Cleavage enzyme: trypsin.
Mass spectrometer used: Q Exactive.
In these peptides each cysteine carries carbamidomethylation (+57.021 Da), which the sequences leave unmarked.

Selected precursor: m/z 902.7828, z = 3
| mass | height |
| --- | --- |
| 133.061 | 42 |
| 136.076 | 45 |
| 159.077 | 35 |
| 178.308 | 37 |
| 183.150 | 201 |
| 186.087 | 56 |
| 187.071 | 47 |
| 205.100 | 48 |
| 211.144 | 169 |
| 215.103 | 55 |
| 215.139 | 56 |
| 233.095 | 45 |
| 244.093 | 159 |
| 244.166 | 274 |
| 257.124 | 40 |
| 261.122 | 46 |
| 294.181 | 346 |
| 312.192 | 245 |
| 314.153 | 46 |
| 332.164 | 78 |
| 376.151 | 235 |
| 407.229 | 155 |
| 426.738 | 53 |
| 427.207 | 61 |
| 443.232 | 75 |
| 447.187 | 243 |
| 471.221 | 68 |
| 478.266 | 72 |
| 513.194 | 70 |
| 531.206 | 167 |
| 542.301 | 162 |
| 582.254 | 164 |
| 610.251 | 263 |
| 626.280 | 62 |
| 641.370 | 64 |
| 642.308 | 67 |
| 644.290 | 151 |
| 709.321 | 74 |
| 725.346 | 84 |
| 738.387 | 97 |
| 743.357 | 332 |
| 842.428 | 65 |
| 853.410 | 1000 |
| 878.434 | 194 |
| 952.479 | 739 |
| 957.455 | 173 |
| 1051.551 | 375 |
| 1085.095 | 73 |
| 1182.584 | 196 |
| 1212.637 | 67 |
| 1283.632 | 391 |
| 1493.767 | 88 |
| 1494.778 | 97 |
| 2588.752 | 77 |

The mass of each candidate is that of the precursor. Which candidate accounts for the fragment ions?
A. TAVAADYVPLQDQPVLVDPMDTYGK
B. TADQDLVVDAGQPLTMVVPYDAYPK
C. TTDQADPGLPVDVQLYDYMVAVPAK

Option: B; peptide: TADQDLVVDAGQPLTMVVPYDAYPK. Totals of matched b and y ions: 2 for A, 15 for B and 0 for C.

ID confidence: 99%
Peak annotations: immonium Y (136.076); internal-AD-CO (159.077); internal-PL-CO (183.150); internal-GQ (186.087); internal-AD (187.071); internal-TM-CO (205.100); internal-PL (211.144); internal-VD (215.103); internal-LT (215.139); internal-TM (233.095); internal-DQ (244.093); y2 (244.166); internal-AGQ (257.124); internal-PY (261.122); internal-PLT-H2O (294.181); internal-PLT (312.192); internal-TMV-H2O (314.153); internal-TMV (332.164); internal-PYD (376.151); y3 (407.229); y7²⁺ (427.207); internal-PLTM (443.232); internal-PYDA (447.187); y4 (478.266); b5-H2O (513.194); b5 (531.206); internal-PLTMV (542.301); internal-PYDAY (610.251); b6-H2O (626.280); internal-PLTMVV (641.370); b6 (644.290); b7-H2O (725.346); y13-H2O²⁺ (738.387); b7 (743.357); b8 (842.428); y7 (853.410); y8 (952.479); b9 (957.455); y9 (1051.551); y10 (1182.584); y11 (1283.632); y13 (1493.767); y13 13C (1494.778)